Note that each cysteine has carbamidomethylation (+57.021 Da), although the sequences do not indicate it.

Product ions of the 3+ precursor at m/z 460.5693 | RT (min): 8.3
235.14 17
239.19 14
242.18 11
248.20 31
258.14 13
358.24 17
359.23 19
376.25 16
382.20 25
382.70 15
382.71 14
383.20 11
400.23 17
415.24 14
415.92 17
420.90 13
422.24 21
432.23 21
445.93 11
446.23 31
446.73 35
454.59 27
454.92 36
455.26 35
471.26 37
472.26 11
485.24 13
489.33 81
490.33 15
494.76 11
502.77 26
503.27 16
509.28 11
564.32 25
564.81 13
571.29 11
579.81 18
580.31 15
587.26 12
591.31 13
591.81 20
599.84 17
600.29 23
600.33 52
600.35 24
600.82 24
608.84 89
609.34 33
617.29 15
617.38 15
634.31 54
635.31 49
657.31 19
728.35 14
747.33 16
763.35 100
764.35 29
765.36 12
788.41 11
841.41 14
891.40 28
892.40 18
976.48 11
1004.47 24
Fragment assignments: b6 = 763.35, y10^2 = 608.84, y4 = 489.33, b5 = 634.31, y4-H2O = 471.26, parent-H2O^3 = 454.92, y2 = 248.20, b7^2 = 446.23, b6+i = 764.35, b7 = 891.40, b8^2 = 502.77, b6^2 = 382.20, b8 = 1004.47, y3-NH3 = 359.23, b7+i = 892.40, y3-H2O = 358.24, b2 = 235.14, y3 = 376.25, y5 = 617.38, y4+i = 490.33
Best match: YARQDEQLQKT
Confidence: 0.99
Calculated mass: 1378.6841 Da
Precursor error: +1.4 ppm
Cleavages seen: 7 of 10
Protein: Clathrin light chain A (CLTA, P09496)
Protein positions: 147-157
Precursor neutral mass: 1378.686 Da
Termini: one end was not made by the enzyme
Order not shown by the fragments: R3-D5, K10-T11

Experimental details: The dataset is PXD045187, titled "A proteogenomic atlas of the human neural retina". The sample comes from Homo sapiens. Recorded for this sample: material: neural retina; clinical group: healthy (no visual impairment). Protease: chymotrypsin. Mass spectrometer used: timsTOF Pro 2. Fragment tolerance: 0.5 m/z.